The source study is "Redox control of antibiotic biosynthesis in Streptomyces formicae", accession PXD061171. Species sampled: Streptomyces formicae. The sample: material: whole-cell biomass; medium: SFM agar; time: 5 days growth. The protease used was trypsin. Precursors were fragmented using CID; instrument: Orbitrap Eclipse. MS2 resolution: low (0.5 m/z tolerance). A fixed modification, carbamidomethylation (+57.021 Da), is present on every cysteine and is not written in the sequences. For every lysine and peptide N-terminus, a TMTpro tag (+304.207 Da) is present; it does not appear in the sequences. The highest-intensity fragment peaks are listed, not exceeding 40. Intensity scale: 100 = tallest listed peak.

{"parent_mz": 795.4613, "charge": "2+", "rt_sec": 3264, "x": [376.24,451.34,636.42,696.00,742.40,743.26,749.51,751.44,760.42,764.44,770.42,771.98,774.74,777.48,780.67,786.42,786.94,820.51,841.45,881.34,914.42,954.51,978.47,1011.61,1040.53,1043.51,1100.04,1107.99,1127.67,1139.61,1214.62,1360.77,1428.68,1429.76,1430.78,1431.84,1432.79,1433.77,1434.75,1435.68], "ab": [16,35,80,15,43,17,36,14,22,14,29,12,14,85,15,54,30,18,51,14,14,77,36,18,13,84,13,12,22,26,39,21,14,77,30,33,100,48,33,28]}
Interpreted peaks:
y1: 451.34
y3: 636.42
y4: 749.51
y5: 820.51
y7: 1040.53
y8: 1127.67
y9: 1214.62
b1: 376.24
b5: 770.42
b6: 841.45
b7: 954.51
b8: 1011.61
b9: 1139.61
prec-H2O++: 786.42
Interpretation: ASSGYAIGQK
Conf.: high, 99%
Elemental formula: C58[13C]14H118N14[15N]4O21
Precursor mass error: +0.7 ppm
Share of listed intensity explained: 38%
Cleavages seen: 8 of 9
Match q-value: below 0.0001
Neutral mass: 1588.908 Da
Residues the ladder does not order: G4-Y5